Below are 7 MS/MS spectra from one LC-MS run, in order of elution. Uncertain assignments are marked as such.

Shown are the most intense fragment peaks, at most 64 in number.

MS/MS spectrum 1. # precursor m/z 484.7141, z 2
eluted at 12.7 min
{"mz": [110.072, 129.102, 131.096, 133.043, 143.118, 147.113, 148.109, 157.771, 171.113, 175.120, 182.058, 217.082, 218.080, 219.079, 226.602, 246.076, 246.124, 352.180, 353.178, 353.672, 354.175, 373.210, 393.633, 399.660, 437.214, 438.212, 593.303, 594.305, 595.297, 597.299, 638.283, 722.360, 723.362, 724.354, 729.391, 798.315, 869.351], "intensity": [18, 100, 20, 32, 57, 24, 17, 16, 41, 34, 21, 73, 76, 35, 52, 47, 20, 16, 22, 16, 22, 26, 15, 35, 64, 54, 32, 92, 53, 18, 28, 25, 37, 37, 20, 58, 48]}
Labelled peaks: y_1 (147.113) | y_5 (638.283) | y_6 (798.315) | y_6²⁺ (399.660) | y_7 (869.351) | b_2 (171.113) | y_1-H2O (129.102) | a_2 (143.118) | imm. C(cam) (133.043)
Peptide call: VAC(+57.02)ETC(+57.02)TK
Assignment confidence: more likely than not, 80%
Runners-up: something unlisted (less likely, 20%)

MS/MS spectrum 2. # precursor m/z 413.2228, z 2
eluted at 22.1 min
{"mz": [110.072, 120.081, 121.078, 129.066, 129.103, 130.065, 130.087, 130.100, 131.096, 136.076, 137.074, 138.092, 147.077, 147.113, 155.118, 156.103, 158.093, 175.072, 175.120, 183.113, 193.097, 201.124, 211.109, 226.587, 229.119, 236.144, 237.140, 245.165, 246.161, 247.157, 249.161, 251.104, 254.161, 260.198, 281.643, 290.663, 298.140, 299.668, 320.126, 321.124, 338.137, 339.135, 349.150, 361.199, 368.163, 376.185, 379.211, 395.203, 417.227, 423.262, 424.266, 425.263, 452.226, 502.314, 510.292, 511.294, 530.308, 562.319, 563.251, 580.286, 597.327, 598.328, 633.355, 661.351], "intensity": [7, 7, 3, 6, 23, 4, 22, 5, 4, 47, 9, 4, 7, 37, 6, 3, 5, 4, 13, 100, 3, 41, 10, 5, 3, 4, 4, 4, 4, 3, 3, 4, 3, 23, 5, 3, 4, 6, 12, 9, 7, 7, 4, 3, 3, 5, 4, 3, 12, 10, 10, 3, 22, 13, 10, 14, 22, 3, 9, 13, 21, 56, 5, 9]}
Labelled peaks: y_1 (147.113) | y_2 (260.198) | y_3 (423.262) | y_4 (510.292) | y_5 (597.327) | b_2 (229.119) | y_1-H2O (129.103) | y_1-NH3 (130.087) | b_2-H2O (211.109) | b_3-H2O (298.140) | a_2 (201.124) | int(SSY-H2O) (320.126) | int(SSY) (338.137) | imm. Y (136.076)
Peptide call: EVSSYLK
Assignment confidence: highly likely, 85%
Runners-up: something unlisted (less likely, 15%)
Modifications: none
Mass error: +3.7 ppm
Intensity explained: 37%
Bond coverage: 5 of 6
Probably mixed in: RPYLMQGGYR/3 at m/z 414.22, with y_1 (175.120) | b_2 (254.161) | y_3 (395.203) | b_3 (417.227) | y_4 (452.226) | b_4 (530.308) | y_5 (580.286) | b_5 (661.351)

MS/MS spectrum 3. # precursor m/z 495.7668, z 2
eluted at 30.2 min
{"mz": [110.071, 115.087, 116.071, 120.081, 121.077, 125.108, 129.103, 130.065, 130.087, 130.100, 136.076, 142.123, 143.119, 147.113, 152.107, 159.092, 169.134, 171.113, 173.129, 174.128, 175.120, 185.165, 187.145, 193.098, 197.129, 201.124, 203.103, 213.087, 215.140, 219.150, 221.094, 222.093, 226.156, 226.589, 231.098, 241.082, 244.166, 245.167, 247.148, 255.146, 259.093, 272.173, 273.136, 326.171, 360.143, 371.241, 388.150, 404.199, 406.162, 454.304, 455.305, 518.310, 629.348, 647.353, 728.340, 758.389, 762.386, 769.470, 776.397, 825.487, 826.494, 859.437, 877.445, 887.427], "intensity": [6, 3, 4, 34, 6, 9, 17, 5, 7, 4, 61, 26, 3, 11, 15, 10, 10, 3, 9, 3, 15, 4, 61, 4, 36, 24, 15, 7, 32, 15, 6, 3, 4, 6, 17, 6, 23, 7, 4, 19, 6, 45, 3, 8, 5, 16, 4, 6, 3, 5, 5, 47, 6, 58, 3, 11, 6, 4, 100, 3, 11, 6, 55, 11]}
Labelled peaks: y_1 (175.120) | y_2 (272.173) | y_3 (371.241) | y_4 (518.310) | y_5 (647.353) | y_6 (776.397) | y_7 (877.445) | b_2 (215.140) | y_2-NH3 (255.146) | y_5-H2O (629.348) | y_6-H2O (758.389) | y_7-H2O (859.437) | b_2-H2O (197.129) | b_3-H2O (326.171) | a_2 (187.145) | int(TE-CO) (203.103) | int(TE-H2O) (213.087) | int(TE) (231.098) | int(EE-H2O) (241.082) | int(EE) (259.093) | int(TEE) (360.143) | int(EEF-H2O) (388.150) | int(EEF) (406.162) | imm. F (120.081)
Peptide call: LTEEFVPR
Assignment confidence: almost certain, 99%
Modifications: none
Mass error: +0.9 ppm
Intensity explained: 62%
Bond coverage: 7 of 7

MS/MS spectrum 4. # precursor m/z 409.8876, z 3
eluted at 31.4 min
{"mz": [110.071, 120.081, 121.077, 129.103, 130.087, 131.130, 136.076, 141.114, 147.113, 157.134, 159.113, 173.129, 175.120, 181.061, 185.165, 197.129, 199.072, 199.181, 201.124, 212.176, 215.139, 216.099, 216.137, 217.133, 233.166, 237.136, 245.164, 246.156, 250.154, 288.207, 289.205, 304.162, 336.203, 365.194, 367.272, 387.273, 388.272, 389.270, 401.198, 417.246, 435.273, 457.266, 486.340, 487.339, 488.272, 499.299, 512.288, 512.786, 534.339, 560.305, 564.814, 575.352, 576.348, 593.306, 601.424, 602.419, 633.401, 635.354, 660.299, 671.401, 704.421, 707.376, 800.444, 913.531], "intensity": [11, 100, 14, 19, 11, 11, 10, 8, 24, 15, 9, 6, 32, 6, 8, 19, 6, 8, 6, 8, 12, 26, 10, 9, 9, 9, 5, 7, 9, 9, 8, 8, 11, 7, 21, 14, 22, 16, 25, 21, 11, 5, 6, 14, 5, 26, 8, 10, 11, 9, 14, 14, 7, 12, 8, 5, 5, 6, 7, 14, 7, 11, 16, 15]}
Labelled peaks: y_1 (175.120) | y_2 (304.162) | y_3 (417.246) | y_5 (635.354) | b_2 (237.136) | b_3 (365.194) | b_5 (593.306) | imm. H (110.071) | imm. F (120.081)
Peptide call: VHQLDFALER
Assignment confidence: highly likely, 85%
Runners-up: something unlisted (less likely, 15%)
Modifications: none
Mass error: +0.2 ppm
Intensity explained: 25%
Bond coverage: 6 of 9
Probably mixed in: VSQLEHVFIR/3 at m/z 409.90, with y_2 (288.207) | y_3 (435.273) | y_4 (534.339) | y_5 (671.401) | y_6 (800.444) | y_7 (913.531)

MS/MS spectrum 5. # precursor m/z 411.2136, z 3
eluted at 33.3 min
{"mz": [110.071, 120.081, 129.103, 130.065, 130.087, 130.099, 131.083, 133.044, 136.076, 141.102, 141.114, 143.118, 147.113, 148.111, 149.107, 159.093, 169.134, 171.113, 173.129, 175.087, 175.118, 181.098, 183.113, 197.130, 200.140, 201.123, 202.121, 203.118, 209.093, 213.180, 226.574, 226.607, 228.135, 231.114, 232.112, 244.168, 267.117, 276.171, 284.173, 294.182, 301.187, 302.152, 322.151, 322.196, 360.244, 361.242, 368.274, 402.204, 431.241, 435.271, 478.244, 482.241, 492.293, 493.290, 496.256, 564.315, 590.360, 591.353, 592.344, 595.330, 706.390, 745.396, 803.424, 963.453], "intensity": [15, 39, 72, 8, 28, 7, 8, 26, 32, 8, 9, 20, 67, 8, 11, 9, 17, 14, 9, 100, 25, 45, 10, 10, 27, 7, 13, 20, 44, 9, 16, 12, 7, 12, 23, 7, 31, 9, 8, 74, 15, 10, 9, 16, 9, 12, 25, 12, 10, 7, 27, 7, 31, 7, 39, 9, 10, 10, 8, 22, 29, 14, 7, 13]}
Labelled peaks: y_1 (147.113) | y_2 (284.173) | y_3 (431.241) | y_6 (745.396) | b_2 (228.135) | y_1-H2O (129.103) | y_1-NH3 (130.087) | a_2 (200.140) | imm. H (110.071) | imm. F (120.081) | imm. C(cam) (133.044)
Peptide call: NLC(+57.02)VSNIFHK
Assignment confidence: more likely than not, 75%
Runners-up: something unlisted (less likely, 25%)

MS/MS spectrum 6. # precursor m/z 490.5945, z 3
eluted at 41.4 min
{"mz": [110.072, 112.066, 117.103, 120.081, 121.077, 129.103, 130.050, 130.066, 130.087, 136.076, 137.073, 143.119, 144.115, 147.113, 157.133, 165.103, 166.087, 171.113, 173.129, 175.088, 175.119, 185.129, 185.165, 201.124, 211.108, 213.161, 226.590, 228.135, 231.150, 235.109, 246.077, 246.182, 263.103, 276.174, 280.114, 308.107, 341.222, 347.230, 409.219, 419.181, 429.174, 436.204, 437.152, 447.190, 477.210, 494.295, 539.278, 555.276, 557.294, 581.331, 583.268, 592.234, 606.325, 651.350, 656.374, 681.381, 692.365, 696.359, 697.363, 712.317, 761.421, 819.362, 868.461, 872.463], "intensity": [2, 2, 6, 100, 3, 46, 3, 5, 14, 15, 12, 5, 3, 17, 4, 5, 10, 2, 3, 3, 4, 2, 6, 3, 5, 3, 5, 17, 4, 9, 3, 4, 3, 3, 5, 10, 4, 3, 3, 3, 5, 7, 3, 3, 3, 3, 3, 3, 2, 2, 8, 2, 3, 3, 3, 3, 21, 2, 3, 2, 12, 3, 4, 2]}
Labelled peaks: no assignments
Peptide call: no peptide assigned

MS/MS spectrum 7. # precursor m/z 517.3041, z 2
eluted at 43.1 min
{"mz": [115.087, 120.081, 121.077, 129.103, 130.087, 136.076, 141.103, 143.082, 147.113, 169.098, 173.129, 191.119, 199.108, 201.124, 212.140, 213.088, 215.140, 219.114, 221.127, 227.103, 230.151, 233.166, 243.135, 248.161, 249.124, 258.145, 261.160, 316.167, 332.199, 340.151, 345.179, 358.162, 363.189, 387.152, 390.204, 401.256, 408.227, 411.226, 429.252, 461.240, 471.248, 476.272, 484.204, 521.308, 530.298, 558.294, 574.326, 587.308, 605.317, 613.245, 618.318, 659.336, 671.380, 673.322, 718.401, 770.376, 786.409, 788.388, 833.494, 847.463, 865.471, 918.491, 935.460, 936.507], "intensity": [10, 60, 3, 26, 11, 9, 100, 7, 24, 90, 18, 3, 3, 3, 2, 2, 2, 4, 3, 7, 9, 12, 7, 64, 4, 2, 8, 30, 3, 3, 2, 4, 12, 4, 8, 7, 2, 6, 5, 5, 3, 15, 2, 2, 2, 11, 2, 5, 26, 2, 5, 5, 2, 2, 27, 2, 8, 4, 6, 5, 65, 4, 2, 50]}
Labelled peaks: y_1 (147.113) | y_2 (261.160) | y_3 (408.227) | y_4 (521.308) | y_8 (833.494) | b_2 (201.124) | b_3 (258.145) | y_1-H2O (129.103) | y_1-NH3 (130.087) | a_2 (173.129) | a_3 (230.151) | imm. F (120.081)
Peptide call: SLGAAIIFNK
Assignment confidence: about even, 55%
Runners-up: something unlisted (about even, 45%)

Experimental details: The material is from Arabidopsis thaliana. The sample: strain: Col-0; genotype: wild type; treatment: 15N metabolic labelling. Peptides were produced with trypsin as the protease. MS2 spectra: HCD, acquired on Orbitrap Exploris 240.